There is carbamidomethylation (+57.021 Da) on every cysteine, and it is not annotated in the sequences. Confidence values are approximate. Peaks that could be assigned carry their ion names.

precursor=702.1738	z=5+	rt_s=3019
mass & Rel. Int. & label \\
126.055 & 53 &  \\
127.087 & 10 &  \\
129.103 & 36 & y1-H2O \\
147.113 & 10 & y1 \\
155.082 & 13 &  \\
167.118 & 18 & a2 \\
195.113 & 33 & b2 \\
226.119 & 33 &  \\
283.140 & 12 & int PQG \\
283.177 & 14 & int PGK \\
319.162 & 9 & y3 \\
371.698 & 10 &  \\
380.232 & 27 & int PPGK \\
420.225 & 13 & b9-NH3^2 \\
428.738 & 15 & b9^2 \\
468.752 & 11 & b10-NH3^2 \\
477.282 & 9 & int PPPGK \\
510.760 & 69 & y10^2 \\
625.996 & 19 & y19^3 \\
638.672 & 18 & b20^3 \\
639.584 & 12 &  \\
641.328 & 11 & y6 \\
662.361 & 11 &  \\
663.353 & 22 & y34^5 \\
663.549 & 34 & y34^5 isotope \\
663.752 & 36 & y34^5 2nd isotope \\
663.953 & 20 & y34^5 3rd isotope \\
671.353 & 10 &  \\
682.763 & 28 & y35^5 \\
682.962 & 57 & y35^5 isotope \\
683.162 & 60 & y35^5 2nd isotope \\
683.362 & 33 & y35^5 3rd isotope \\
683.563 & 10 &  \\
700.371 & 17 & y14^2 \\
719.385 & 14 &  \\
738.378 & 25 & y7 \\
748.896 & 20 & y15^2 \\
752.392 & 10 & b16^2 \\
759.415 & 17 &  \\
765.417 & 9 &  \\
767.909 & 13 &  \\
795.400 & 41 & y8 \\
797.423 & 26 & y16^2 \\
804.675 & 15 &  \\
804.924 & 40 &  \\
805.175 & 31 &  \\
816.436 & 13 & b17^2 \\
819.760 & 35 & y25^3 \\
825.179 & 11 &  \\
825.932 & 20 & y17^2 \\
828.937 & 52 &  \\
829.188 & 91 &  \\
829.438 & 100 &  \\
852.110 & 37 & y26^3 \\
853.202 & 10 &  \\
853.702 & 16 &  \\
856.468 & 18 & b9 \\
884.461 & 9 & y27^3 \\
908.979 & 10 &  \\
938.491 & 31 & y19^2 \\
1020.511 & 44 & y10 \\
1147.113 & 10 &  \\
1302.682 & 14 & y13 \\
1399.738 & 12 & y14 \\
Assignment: PPPPGKPQGPPPQGGNKPQGPPPPGKPQGPPPQGDK
How sure: strong
Modifications: none | Formula: C158H244N46O45 | Cleavages seen: 18 of 35

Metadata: Material from Homo sapiens was analysed. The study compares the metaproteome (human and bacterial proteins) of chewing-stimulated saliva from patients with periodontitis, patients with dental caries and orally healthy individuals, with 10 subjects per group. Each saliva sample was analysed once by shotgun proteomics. The sample: material: stimulated saliva; extract: LysC and trypsin digest; method: nano-LC C18 reversed phase, Q Exactive HF, top12 DDA HCD. Fragmentation by HCD.